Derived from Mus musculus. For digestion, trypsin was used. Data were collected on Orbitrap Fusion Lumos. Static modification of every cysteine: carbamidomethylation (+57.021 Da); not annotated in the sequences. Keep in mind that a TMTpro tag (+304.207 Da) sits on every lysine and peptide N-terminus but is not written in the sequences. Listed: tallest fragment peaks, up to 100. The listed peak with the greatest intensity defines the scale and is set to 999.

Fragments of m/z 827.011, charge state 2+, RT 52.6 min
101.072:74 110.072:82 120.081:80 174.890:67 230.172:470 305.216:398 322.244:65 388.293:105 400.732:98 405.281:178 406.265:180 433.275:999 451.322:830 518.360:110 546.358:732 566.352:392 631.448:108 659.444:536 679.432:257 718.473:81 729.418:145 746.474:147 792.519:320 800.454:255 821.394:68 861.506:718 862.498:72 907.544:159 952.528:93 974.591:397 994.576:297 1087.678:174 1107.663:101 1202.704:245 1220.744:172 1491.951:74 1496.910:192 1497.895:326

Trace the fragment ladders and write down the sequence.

Neutral mass 1652.007 Da (precursor m/z 827.011, 2+).

Beginning at water plus a proton (19.018), read the y ions from the C-terminus:
y1 451.322: +432.304 = K(+304.21)
y2 566.352: +115.030 = D
y3 679.432: +113.080 = L/I
y4 792.519: +113.087 = L/I
y5 907.544: +115.025 = D
y6 994.576: +87.032 = S
y7 1107.663: +113.087 = L/I
y8 1220.744: +113.081 = L/I
The gap from the last y ion to the whole peptide (MH+) is 432.27, which corresponds to Q with the terminal +304.21

b ladder, read from the N-terminal end, beginning with a proton (1.007):
b1 433.275: +432.268 = Q with the terminal +304.21
b2 546.358: +113.083 = L/I
b3 659.444: +113.086 = L/I
b4 746.474: +87.030 = S
b5 861.506: +115.032 = D
b6 974.591: +113.085 = L/I
b7 1087.678: +113.087 = L/I
b8 1202.704: +115.026 = D
Gap between the last b ion and the whole peptide (MH+, less water): 432.30 = K(+304.21)

Result: QLLSDLIDK, 1652.001 Da (calculated). Telling L from I takes more than these masses.

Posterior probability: 0.99
Annotated peaks:
y1 +K: 451.32
y2 +D: 566.35
y3 +I: 679.43
y4 +L: 792.52
y5 +D: 907.54
y6 +S: 994.58
y7 +L: 1107.66
y8 +L: 1220.74
b1 +Q: 433.28
b2 +L: 546.36
b3 +L: 659.44
b4 +S: 746.47
b5 +D: 861.51
b6 +L: 974.59
b7 +I: 1087.68
b8 +D: 1202.70
a1: 405.28
a2: 518.36
a3: 631.45
imm. Q: 101.07
intact tag: 305.22